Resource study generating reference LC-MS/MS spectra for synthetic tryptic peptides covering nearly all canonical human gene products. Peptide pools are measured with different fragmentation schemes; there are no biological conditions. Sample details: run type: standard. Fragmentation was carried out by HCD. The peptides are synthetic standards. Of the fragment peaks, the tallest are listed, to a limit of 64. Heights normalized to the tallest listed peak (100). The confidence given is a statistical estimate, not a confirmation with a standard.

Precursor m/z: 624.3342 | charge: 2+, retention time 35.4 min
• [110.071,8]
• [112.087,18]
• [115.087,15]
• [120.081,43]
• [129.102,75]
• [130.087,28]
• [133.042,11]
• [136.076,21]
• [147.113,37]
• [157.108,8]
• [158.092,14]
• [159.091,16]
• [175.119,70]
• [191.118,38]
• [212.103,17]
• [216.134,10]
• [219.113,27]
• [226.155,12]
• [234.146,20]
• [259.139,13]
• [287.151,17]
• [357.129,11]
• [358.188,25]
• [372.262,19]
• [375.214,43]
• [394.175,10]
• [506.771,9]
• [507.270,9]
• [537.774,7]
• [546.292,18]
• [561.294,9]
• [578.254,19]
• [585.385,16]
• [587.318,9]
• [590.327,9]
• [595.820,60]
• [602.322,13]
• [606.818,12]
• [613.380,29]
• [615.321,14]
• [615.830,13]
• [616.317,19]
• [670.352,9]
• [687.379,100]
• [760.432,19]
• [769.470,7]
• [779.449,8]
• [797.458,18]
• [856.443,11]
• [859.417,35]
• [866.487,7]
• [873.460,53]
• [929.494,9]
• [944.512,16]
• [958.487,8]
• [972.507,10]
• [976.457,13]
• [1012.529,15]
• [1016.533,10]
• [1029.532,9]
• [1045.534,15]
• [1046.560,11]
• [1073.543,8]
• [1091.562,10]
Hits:
#1 AFRWPSNLTR (confident)
Modified residues: none
Formula: C57H86N18O14
Calculated mass: 1246.6571 Da
Error: -2.6 ppm
Matched intensity: 48%
Precursor neutral mass: 1246.654 Da
Fragment matches: 112.09: imm(R-NH3) | 120.08: imm(F) | 157.11: y1-H2O | 158.09: y1-NH3 | 159.09: imm(W) | 175.12: y1 | 191.12: a2 | 219.11: b2 | 259.14: y2-NH3 | 287.15: y5-NH3++ | 358.19: b3-NH3 | 375.21: b3 | 506.77: y8-NH3++ | 507.27: y8-NH3++ M+1 | 561.29: b4 | 590.33: y5 | 670.35: y6-NH3 | 687.38: y6 | 859.42: b7 | 873.46: y7 | 944.51: a8 | 972.51: b8 | 1012.53: y8-NH3 | 1073.54: b9